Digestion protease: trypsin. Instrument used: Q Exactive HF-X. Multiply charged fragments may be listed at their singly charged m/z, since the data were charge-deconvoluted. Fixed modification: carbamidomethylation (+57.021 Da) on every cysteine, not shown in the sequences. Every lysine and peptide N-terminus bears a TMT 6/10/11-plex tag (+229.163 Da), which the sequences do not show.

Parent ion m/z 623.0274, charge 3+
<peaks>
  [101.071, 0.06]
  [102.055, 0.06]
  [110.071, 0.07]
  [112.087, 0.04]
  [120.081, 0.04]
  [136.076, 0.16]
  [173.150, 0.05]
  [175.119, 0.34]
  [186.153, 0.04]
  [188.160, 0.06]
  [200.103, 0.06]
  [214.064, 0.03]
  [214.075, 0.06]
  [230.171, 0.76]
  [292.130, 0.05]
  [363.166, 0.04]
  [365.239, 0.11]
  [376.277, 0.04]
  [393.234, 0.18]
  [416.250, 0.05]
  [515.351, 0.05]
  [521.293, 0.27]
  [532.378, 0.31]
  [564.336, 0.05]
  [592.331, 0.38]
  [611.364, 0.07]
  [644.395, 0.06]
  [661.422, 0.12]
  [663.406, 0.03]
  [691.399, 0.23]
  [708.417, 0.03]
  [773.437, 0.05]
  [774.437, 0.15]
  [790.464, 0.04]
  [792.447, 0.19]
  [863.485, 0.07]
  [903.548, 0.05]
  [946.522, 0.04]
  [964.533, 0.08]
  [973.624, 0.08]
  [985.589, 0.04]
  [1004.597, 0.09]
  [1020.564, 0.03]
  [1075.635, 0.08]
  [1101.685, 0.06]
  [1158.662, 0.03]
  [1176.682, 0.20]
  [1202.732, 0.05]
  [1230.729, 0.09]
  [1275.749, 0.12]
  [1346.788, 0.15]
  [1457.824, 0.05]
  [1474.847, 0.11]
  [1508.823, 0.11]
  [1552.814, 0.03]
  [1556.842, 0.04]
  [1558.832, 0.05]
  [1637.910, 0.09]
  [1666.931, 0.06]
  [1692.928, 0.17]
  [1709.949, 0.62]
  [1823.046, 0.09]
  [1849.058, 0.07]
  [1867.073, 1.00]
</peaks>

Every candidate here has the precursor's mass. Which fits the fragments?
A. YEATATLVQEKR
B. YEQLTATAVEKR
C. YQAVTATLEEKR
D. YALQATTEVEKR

The answer is C.

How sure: high, 99%
Peak labels: parent+ = 1867.073, whole tag = 230.171, b3+ = 592.331, y1+ = 175.119, y2+ = 532.378, b2+ = 521.293, b4+ = 691.399, y8+ = 1176.682, b5+ = 792.447, b1+ = 393.234, immonium Y = 136.076, y10+ = 1346.788, b5-H2O+ = 774.437, y9+ = 1275.749, y3+ = 661.422, a1+ = 365.239, y11+ = 1474.847, y6+ = 1004.597, b7+ = 964.533, y7+ = 1075.635, b6+ = 863.485, immonium Q = 101.071, y3-NH3+ = 644.395, immonium E = 102.055, internal QA = 200.103, y2-NH3+ = 515.351, y4-NH3+ = 773.437, y11-NH3+ = 1457.824, a3+ = 564.336, y5+ = 903.548, b7-H2O+ = 946.522, y4+ = 790.464, immonium R-NH3 = 112.087, y8-H2O+ = 1158.662, a4+ = 663.406